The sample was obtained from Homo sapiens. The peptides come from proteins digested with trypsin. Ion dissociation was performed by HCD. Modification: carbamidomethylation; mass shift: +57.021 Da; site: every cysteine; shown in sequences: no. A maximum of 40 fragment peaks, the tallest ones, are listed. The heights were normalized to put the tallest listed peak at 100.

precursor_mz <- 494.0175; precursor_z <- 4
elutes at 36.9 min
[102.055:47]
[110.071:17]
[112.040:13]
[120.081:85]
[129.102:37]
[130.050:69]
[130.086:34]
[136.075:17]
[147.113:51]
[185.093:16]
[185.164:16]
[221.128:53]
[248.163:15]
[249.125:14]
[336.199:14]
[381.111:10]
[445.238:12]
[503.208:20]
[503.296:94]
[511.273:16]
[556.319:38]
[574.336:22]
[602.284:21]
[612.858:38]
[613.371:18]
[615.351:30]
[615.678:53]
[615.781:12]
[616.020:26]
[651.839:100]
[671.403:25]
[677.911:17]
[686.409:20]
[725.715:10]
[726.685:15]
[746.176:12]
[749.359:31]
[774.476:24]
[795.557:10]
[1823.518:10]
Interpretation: [Acetyl]-SGCRVFIGRLNPAAREK (very high, 99%)
Calculated monoisotopic mass: 1972.0425 Da | Precursor error: -0.8 ppm | Intensity explained: 59% | Residues the ladder does not order: G2-R4, G8-N11, A14-E16
Identified fragments: a1 at 102.055, imm F at 120.081, y1-H2O at 129.102, b1 at 130.050, y1-NH3 at 130.086, y1 at 147.113, y6(2+) at 336.199, b4 at 503.208, y4 at 503.296, y10(2+) at 556.319, y5 at 574.336, y11(2+) at 612.858, y16(3+) at 615.351, b11(2+) at 651.839, y12(2+) at 686.409